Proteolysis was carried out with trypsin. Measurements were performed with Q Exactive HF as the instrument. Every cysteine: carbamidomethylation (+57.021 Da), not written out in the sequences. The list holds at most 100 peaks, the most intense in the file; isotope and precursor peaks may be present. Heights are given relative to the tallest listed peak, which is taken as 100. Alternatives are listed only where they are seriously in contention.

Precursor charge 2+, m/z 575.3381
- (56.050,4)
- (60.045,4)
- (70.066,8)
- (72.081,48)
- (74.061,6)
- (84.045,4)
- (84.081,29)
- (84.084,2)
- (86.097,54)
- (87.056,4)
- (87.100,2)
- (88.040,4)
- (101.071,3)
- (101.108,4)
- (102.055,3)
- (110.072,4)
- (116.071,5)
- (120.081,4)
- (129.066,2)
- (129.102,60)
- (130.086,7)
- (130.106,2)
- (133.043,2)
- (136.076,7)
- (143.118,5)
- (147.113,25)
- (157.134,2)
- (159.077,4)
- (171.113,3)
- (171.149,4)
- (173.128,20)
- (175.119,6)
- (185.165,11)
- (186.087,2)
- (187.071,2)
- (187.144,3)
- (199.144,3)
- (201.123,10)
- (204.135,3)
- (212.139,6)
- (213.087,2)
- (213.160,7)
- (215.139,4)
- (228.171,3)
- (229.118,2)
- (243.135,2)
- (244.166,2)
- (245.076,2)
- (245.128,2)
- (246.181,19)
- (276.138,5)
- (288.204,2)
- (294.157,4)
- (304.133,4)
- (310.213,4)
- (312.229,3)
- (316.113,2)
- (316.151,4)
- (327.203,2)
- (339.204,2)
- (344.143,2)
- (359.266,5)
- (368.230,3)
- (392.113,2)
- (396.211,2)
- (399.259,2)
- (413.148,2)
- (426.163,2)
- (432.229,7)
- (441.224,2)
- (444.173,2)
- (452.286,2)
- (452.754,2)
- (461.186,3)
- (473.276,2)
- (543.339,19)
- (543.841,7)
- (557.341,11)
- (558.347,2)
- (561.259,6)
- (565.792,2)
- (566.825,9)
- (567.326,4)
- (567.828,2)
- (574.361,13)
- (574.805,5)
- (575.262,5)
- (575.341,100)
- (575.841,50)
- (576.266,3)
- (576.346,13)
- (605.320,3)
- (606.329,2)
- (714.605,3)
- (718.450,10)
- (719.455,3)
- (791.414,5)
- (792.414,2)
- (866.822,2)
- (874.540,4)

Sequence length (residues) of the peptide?
Residues: 10.

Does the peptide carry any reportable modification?
Yes, it is modified: oxidation on M2.

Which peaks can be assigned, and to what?
575.34,parent++
129.10,y1-H2O
86.10,imm L/I
575.84,parent++ isotope
72.08,imm V
84.08,imm K-NH3
147.11,y1
543.34,parent-CH4SO++
246.18,y2
576.35,parent++ 2nd isotope
718.45,y6
566.83,parent-NH3++
70.07,imm P
543.84,parent-CH4SO++ isotope
432.23,b4
136.08,imm Y
130.09,y1-NH3
212.14,b2-CH4SO
791.41,b7
276.14,b2
359.27,y3
101.11,a1
567.33,parent-NH3++ isotope
304.13,int M(ox)GV
874.54,y8
368.23,b4-CH4SO
312.23,int VIV
719.46,y6 isotope
228.17,y2-H2O
396.21,b7++
567.83,parent-NH3++ 2nd isotope
792.41,b7 isotope
87.10,imm L/I isotope
130.11,y1-H2O isotope
452.75,b8++
473.28,int PYVI

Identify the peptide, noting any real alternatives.
KM(ox)GVPYVIVK 0.99

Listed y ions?
y1, y2, y3, y6 and y8.

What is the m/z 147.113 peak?
For m/z 147.113, the assignment is y1: the last residue (K), charge 1+.

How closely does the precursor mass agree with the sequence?
-1.0 ppm, based on a calculated m/z of 575.3387.

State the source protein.
60S ribosomal protein L8 (CNAG_05555, J9VX05), residues 174 to 183.